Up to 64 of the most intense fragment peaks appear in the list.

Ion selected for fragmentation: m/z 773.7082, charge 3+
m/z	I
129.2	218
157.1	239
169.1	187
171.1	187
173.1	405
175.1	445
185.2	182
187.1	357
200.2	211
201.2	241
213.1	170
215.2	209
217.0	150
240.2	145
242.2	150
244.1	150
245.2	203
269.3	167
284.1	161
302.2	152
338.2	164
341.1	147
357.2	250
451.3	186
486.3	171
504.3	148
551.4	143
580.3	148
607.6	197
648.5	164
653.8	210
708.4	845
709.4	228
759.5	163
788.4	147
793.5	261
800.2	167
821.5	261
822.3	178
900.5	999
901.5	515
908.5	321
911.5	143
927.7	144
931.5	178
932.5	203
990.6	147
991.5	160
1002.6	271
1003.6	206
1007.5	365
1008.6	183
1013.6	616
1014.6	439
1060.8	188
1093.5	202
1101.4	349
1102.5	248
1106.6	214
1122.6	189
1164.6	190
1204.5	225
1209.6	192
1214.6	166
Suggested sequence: SLLARDEDLPSGDELGAEFER (confidence 98%)
Molecular formula: C98H155N27O38; Theoretical neutral mass: 2318.1026 Da; Precursor error: +0.1 ppm; Matched intensity: 42%; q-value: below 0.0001; From protein: Conserved hypothetical alanine and leucine rich protein (MSMEI_2678, I7G7B0); Residues: 287-307; Order not fixed by the main ion series: S1-L2, L3-D8, G12-E14, G16-A17, F19-E20
Peak assignments:
175.1: y_1
451.3: y_3
580.3: y_4
708.4: y_6
821.5: y_7
1122.6: y_10
1209.6: y_11
653.8: y_12(2+)
201.2: b_2
900.5: b_8
1013.6: b_9
157.1: y_1-H2O
932.5: y_8-H2O
173.1: a_2
709.4: y_6 iso1
822.3: y_7 iso1
901.5: b_8 iso1
1014.6: b_9 iso1

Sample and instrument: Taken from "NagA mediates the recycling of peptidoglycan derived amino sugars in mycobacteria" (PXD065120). The sample originates from Mycolicibacterium smegmatis. Sample conditions: material: whole cells; medium: Middlebrook 7H9; time: mid-exponential phase (OD600 0.8); genotype: wild type. Proteolysis was carried out with trypsin. These spectra were measured on Orbitrap Fusion. Low-resolution MS/MS; allow 0.5 m/z on fragment masses.